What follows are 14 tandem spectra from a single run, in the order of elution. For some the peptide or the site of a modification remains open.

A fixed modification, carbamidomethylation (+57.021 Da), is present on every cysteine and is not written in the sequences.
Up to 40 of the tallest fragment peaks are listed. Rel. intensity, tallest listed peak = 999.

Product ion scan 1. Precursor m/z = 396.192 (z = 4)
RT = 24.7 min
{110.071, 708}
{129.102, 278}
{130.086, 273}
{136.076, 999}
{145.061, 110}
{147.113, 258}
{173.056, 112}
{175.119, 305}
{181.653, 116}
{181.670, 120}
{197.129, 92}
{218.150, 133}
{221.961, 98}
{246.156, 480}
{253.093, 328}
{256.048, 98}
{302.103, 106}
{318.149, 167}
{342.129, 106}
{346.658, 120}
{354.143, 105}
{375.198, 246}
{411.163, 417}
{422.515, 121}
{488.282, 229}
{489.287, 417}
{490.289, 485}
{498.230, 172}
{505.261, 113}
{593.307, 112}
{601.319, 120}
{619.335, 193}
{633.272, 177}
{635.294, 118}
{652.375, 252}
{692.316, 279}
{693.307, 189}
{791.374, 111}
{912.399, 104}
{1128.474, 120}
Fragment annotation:
147.113	y1
218.150	y2
253.093	b2
354.143	b3
411.163	b4
633.272	b11++
422.515	b11+++
129.102	y1-H2O
130.086	y1-NH3
791.374	p++
342.129	internal PED
498.230	internal RPED
110.071	imm. H
136.076	imm. Y
Candidate: HDTGYGHRPEDVAK
Reliability: 90%
Alternatives: none in contention
Modifications: none
Chemical formula: C67H100N22O23
Protein's organism: Mycobacterium tuberculosis
Precursor neutral mass: 1580.739 Da

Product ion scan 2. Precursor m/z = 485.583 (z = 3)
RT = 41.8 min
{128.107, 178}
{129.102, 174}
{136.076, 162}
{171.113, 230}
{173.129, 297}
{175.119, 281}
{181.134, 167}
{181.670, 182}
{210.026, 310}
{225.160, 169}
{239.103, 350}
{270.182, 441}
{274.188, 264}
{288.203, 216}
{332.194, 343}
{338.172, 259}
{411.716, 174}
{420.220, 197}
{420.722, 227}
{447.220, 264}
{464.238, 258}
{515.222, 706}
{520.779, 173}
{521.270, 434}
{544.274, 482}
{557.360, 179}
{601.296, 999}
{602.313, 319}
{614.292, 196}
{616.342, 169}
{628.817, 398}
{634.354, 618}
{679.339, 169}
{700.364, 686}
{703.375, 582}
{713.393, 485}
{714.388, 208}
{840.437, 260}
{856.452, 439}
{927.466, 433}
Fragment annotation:
175.119	y1
274.188	y2
616.342	y6
713.393	y7
515.222	b5
614.292	b6
Candidate: RAGDDVQPGDVAVR
Reliability: 90%
Alternatives: none in contention
Modifications: none
Chemical formula: C59H99N21O22
Protein's organism: Mycobacterium tuberculosis
Precursor neutral mass: 1453.727 Da

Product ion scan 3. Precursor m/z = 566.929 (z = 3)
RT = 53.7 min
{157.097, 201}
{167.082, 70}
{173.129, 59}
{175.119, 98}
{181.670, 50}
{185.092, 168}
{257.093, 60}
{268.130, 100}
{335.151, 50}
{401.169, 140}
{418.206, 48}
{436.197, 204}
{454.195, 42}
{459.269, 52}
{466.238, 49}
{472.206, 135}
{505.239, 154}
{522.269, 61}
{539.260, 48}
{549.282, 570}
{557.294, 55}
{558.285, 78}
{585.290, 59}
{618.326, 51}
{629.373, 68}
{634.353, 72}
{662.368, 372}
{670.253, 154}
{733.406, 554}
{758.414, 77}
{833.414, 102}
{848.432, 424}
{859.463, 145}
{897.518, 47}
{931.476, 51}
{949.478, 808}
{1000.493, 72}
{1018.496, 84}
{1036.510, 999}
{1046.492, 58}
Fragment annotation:
175.119	y1
418.206	y4
505.239	y5
618.326	y6
833.414	y8
670.253	b6
Candidate: CPPADEPVTNLSGGER
Reliability: 90%
Alternatives: none in contention
Modifications: only the fixed ones
Chemical formula: C69H111N21O27S
Protein's organism: Mycobacterium tuberculosis
Precursor neutral mass: 1697.765 Da

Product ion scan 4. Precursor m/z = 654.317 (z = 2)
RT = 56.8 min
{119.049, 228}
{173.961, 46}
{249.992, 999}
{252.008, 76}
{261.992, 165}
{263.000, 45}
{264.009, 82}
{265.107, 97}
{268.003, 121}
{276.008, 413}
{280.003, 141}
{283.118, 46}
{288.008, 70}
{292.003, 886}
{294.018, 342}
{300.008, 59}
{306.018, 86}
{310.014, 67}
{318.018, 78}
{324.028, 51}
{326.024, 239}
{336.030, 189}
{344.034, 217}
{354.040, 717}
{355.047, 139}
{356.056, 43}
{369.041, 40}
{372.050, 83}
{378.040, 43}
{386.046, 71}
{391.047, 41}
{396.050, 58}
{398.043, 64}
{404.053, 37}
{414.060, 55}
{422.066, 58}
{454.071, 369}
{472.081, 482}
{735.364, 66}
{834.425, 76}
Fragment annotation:
735.364	y7
834.425	y8
Candidate: MDGAVVLSTDGSR
Reliability: 60%
Alternatives: none in contention
Precursor neutral mass: 1306.619 Da

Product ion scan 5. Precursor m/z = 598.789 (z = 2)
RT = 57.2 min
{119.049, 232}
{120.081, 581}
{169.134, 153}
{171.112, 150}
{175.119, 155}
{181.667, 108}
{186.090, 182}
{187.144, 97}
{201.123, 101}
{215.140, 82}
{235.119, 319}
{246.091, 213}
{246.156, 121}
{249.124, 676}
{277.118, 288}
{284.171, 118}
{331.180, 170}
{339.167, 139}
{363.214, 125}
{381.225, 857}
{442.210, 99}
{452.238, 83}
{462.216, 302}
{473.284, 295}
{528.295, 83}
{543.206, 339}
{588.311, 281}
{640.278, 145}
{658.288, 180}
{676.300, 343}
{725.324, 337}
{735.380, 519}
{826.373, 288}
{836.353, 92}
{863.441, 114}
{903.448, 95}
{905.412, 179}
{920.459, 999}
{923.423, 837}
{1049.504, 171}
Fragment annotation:
175.119	y1
246.156	y2
473.284	y4
588.311	y5
735.380	y6
863.441	y7
920.459	y8
1049.504	y9
277.118	b2
249.124	a2
171.112	internal VA
186.090	internal GQ
120.081	imm. F
Candidate: FEGQFDQVAR
Reliability: 99%
Alternatives: none in contention
Modifications: none
Chemical formula: C53H77N15O17
Protein's organism: Mycobacterium tuberculosis
Precursor neutral mass: 1195.563 Da
Probably co-isolated: MGGLTTDPVPTGGDDPHK (3+, m/z 598.95): b3 246.091, y2 284.171, y3 381.225, b7 676.300, y7 725.324, y8 826.373, y9 923.423

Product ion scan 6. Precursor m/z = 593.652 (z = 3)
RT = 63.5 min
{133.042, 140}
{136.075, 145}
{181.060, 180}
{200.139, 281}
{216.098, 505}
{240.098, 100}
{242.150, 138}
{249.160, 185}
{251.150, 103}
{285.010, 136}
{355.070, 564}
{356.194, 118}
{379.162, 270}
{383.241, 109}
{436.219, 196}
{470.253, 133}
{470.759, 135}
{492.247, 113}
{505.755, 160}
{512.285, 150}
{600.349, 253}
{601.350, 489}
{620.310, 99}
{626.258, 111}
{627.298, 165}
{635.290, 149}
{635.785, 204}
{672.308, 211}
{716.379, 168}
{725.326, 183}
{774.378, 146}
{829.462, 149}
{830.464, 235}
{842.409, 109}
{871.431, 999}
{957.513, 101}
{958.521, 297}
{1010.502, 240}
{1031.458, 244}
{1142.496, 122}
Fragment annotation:
470.253	y4
672.308	y6
842.409	y8
1010.502	y10
505.755	y10++
Candidate: IPAVSTTVPAAVSDGHTR
Reliability: 60%
Alternatives: none in contention
Precursor neutral mass: 1777.934 Da

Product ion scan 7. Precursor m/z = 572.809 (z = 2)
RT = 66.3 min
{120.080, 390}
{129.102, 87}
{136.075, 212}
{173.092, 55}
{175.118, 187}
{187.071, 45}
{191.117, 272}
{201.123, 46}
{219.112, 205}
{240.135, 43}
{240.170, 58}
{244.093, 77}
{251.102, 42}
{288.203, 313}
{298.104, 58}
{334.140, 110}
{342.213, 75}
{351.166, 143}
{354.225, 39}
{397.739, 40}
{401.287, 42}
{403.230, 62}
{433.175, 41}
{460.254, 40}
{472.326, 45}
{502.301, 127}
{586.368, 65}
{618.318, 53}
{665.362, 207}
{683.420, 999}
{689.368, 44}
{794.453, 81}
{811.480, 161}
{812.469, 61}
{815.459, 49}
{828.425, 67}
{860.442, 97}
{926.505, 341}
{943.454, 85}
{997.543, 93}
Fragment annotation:
175.118	y1
288.203	y2
401.287	y3
472.326	y4
586.368	y5
683.420	y6
342.213	y6++
811.480	y7
926.505	y8
997.543	y9
219.112	b2
334.140	b3
794.453	y7-NH3
191.117	a2
187.071	internal AD
244.093	internal DQ
120.080	imm. F
Candidate: FADQPNAILR
Reliability: 99%
Alternatives: none in contention
Modifications: none
Chemical formula: C51H81N15O15
Protein's organism: Mycobacterium tuberculosis
Precursor neutral mass: 1143.603 Da
Probably co-isolated: EADYYVDLR (2+, m/z 572.27): y3 403.230, y4 502.301, y5 665.362, y6 828.425, y7 943.454

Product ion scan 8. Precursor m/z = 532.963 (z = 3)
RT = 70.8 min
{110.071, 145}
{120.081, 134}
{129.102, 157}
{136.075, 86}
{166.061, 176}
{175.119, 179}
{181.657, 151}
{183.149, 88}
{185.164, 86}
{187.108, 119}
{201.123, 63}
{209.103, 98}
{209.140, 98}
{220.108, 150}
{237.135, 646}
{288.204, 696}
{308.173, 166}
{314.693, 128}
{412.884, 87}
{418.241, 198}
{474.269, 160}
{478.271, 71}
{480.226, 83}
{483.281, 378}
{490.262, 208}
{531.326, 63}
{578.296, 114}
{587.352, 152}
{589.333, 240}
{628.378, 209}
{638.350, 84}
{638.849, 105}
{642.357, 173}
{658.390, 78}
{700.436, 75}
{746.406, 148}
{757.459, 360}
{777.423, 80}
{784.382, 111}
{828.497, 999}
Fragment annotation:
175.119	y1
474.269	y4
587.352	y5
658.390	y6
478.271	y9++
642.357	b6
Candidate: IRESGVPAEALALDR
Reliability: 90%
Alternatives: none in contention
Modifications: none
Chemical formula: C68H117N21O23
Protein's organism: Mycobacterium tuberculosis
Precursor neutral mass: 1595.867 Da
Probably co-isolated: VHAGLLADLR (2+, m/z 532.81): b2 237.135, y2 288.204, b3 308.173, y6 700.436, y7 757.459, b8 777.423, y8 828.497

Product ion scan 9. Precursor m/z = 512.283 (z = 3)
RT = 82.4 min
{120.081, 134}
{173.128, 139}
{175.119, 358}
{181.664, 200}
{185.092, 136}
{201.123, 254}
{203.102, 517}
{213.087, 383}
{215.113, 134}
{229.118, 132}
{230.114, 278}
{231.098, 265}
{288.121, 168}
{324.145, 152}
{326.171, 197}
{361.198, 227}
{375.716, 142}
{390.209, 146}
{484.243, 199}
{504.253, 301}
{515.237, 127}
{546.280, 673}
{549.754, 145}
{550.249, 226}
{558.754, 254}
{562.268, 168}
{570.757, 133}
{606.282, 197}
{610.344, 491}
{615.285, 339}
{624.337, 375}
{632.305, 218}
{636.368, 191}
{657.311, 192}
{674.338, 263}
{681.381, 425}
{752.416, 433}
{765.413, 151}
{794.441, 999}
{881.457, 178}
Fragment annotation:
175.119	y1
610.344	y5
681.381	y6
752.416	y7
881.457	y8
546.280	y10-H2O++
636.368	b6-H2O
765.413	b7-H2O
Candidate: QALLDLEAAGQLHR
Reliability: 90%
Alternatives: none in contention
Modifications: none
Chemical formula: C66H111N21O21
Protein's organism: Mycobacterium tuberculosis
Precursor neutral mass: 1533.827 Da

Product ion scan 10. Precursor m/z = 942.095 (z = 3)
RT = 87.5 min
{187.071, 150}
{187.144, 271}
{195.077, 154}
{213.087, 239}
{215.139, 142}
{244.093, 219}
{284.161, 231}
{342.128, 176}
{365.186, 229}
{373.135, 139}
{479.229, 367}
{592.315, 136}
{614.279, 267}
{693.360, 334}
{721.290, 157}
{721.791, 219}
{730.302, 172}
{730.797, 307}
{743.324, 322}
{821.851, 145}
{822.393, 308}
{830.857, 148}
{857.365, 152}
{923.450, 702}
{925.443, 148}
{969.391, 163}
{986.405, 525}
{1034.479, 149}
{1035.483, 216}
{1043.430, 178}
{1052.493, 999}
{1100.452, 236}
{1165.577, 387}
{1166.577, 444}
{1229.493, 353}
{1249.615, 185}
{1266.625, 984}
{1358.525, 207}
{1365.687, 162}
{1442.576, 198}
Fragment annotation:
365.186	y3
479.229	y4
592.315	y5
693.360	y6
923.450	y8
1052.493	y9
1165.577	y10
1266.625	y11
1365.687	y12
614.279	b6
743.324	b7
857.365	b9
986.405	b10
1043.430	b11
1100.452	b12
1229.493	b13
1358.525	b14
1034.479	y9-H2O
969.391	b10-NH3
187.071	internal EG
187.144	internal TI-CO
215.139	internal TI
244.093	internal EGG
373.135	internal EEGG
1166.577	y10 isotope
Candidate: TPASQEEGGEGGEETVTIETETLNSMK
Reliability: 90%
Alternatives: PTASQEEGGEGGEETVTIETETLNSMK 10%
These differ by one swap of neighbours.
Modifications: none
Chemical formula: C114H186N30O51S
Protein's organism: Mycobacterium tuberculosis
Precursor neutral mass: 2823.263 Da

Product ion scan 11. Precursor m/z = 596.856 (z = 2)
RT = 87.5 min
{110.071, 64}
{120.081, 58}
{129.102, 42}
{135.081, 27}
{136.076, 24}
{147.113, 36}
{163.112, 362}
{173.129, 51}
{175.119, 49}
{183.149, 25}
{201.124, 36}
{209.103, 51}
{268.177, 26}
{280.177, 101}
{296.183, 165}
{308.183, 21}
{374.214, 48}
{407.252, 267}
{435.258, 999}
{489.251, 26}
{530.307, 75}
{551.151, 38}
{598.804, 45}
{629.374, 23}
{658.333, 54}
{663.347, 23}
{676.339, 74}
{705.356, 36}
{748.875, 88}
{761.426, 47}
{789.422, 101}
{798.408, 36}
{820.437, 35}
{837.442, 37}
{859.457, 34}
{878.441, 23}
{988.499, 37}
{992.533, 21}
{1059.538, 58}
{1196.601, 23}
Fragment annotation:
147.113	y1
209.103	b2
820.437	b8
129.102	y1-H2O
489.251	b5-H2O
110.071	imm. H
Candidate: HAQIGIEALLK
Reliability: 90%
Alternatives: none in contention
Modifications: none
Chemical formula: C54H93N15O15
Protein's organism: Mycobacterium tuberculosis
Precursor neutral mass: 1191.697 Da

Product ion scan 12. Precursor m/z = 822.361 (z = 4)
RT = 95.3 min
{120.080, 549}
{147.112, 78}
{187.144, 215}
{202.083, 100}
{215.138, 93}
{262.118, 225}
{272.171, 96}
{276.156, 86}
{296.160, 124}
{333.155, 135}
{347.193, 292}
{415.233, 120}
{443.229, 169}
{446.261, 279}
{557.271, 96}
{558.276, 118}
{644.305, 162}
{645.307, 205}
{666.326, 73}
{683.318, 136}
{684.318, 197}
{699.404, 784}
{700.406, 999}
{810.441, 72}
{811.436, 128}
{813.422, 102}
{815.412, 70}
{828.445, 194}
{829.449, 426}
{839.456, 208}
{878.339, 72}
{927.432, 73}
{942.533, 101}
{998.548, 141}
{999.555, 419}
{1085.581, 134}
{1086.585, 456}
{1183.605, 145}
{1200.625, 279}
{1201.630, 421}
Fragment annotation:
272.171	y2
839.456	y7
215.138	b2
187.144	a2
120.080	imm. F
Candidate: TLLGEADTAEHGHDDEYDEFSDPNAWVPR
Reliability: 60%
Alternatives: none in contention
Precursor neutral mass: 3285.415 Da

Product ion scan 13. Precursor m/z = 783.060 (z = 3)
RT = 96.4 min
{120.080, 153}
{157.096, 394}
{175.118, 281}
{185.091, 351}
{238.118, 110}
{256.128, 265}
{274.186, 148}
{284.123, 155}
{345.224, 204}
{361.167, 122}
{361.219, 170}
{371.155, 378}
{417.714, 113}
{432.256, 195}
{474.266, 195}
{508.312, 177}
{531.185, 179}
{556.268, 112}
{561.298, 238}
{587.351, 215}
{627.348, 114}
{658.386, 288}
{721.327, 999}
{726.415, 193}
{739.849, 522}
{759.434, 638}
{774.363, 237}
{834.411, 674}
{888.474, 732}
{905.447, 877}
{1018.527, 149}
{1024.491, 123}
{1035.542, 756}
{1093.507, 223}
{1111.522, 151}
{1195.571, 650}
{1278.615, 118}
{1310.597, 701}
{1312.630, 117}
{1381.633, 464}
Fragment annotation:
175.118	y1
274.186	y2
361.219	y3
432.256	y4
561.298	y5
721.327	y6
361.167	y6++
834.411	y7
417.714	y7++
905.447	y8
1018.527	y9
627.348	b6
726.415	b7
508.312	internal PPTLV
120.080	imm. F
Candidate: FAPPTLVNTEGDSLAICEASVR
Reliability: 99%
Alternatives: none in contention
Modifications: only the fixed ones
Chemical formula: C101H163N27O35S
Protein's organism: Mycobacterium tuberculosis
Precursor neutral mass: 2346.158 Da
Probably co-isolated: SPADCFETALEAVR (2+, m/z 783.37): b2 185.091, b3 256.128, y3 345.224, b4 371.155, y4 474.266, b5 531.185, y5 587.351, y6 658.386, y7 759.434, y8 888.474, y9 1035.542, y10 1195.571, y11 1310.597, y12 1381.633

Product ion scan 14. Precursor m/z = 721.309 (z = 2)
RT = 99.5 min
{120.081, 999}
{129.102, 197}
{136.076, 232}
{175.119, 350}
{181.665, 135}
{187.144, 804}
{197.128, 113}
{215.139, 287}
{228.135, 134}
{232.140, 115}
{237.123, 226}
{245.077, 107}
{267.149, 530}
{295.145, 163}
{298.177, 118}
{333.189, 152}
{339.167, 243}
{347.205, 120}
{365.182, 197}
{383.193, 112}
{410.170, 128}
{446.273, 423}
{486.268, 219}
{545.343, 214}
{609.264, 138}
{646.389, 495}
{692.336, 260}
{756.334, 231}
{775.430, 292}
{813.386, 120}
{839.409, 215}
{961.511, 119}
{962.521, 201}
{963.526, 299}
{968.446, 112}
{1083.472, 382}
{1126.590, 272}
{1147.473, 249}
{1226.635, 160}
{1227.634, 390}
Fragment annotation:
175.119	y1
347.205	y3
609.264	y5
756.334	y6
1147.473	y9
295.145	b2
410.170	b3
692.336	y6-CH4SO
839.409	y7-CH4SO
968.446	y8-CH4SO
1083.472	y9-CH4SO
267.149	a2
120.081	imm. F
Candidate: FFDEFFM[+15.9949]DATR
Reliability: 99%
Alternatives: none in contention
Modifications: oxidation on M7
Chemical formula: C67H88N14O20S
Protein's organism: Mycobacterium tuberculosis
Precursor neutral mass: 1440.603 Da

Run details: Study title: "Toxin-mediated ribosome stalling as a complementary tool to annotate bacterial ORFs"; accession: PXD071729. The sample was obtained from Mycobacterium tuberculosis H37Rv. The protease used was trypsin. Instrument for these spectra: Orbitrap Eclipse.